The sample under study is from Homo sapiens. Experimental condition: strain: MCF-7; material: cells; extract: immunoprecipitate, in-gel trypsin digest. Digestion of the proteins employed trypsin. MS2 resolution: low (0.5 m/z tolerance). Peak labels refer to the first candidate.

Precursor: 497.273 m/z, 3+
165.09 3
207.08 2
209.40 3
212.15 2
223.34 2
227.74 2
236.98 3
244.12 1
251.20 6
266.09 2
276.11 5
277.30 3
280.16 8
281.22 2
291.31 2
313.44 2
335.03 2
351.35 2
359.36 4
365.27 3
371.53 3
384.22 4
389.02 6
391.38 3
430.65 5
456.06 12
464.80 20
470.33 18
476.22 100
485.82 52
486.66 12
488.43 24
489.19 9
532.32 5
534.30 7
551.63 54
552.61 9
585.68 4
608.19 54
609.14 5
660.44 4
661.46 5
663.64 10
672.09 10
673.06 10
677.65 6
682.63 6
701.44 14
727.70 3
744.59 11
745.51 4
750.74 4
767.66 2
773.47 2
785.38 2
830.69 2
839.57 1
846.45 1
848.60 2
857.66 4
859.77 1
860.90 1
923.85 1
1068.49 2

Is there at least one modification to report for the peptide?
Yes, the peptide bears oxidation on M1.

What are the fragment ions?
b2 at 276.11, b6++ at 359.36, b3 at 389.02, y7++ at 430.65, y8-H2O++ at 485.82, y4 at 532.32, y9++ at 551.63, y10++ or b10++ at 608.19, y5 at 660.44, y11++ at 672.09, y6 at 773.47

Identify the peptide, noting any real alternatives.
M(+15.99)QLLQSLQEQKK
P(correct): 99%

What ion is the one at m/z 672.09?
Identity of m/z 672.09: y11++ - the last 11 residues (QLLQSLQEQKK), charge 2+.